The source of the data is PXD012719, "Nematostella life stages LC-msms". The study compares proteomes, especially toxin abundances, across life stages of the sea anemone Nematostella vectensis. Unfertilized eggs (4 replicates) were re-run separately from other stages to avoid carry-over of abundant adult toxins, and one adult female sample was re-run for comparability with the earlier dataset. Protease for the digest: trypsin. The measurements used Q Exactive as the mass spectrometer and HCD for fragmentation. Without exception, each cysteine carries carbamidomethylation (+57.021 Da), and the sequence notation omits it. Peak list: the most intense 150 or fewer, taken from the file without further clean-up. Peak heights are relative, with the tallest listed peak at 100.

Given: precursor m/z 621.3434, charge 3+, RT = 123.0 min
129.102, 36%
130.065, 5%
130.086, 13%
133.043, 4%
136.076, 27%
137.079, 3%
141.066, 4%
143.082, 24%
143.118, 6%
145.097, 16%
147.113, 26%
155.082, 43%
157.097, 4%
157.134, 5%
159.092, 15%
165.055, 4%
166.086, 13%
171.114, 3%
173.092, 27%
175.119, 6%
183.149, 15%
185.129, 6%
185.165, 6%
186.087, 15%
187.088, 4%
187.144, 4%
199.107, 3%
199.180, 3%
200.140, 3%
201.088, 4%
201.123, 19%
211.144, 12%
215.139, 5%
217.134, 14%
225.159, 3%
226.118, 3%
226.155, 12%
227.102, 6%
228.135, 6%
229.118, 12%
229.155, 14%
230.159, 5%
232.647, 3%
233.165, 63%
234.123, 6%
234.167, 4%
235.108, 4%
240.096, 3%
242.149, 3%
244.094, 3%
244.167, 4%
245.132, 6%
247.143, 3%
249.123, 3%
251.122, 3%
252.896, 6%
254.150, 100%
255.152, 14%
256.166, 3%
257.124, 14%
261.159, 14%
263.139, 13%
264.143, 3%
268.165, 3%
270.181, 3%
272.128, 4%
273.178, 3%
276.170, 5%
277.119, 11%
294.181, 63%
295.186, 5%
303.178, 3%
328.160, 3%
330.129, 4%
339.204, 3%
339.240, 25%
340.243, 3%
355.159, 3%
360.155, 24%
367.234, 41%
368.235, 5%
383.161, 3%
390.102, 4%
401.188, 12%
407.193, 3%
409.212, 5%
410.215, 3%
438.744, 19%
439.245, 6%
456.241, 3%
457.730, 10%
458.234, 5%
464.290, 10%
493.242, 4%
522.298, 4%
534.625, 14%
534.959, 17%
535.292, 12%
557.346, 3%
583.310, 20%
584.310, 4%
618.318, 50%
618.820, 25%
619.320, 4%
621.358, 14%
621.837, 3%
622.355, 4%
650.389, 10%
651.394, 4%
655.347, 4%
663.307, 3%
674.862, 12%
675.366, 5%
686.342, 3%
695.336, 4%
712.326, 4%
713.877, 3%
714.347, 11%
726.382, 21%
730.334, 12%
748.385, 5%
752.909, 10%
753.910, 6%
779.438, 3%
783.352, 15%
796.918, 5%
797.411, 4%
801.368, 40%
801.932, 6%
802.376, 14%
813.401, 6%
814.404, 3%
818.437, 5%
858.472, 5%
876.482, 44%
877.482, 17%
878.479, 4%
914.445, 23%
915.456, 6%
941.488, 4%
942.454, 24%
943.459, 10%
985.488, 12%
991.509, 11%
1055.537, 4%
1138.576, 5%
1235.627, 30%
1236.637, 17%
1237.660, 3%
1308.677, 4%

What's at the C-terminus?
K = lysine.

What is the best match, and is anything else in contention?
1. LFPGVLPFDPEKIDFK (confidence 99%)

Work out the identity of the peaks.
y1 +K at 147.113, y2 +F at 294.181, y3 +D at 409.212, y4 +I at 522.298, y5 +K at 650.389, y6 +E at 779.438, y7 +P at 876.482, y7++ at 438.744, y8 +D at 991.509, y9 +F at 1138.576, y10 +P at 1235.627, y10++ at 618.318, y11++ +L at 674.862, y13++ +GV at 752.909, y14+++ +P at 534.625, b2 +LF at 261.159, y1-H2O at 129.102, y1-NH3 at 130.086, y2-H2O at 276.170, a2 at 233.165, int(PGV) at 254.150, int(GVL) at 270.181, int(PFD) at 360.155, int(PGVL) at 367.234, int(PGVLP) at 464.290, int(PEKID) at 583.310, int(PFDPEK) at 714.347, a2 isotope at 234.167, int(PGV) isotope at 255.152, y2 isotope at 295.186, int(PGVL) isotope at 368.235, y7++ isotope at 439.245, y14+++ isotope at 534.959, y14+++ 2nd isotope at 535.292, int(PEKID) isotope at 584.310, y10++ isotope at 618.820, y10++ 2nd isotope at 619.320, y5 isotope at 651.394, y11++ isotope at 675.366, y7 isotope at 877.482, y7 2nd isotope at 878.479, y10 isotope at 1236.637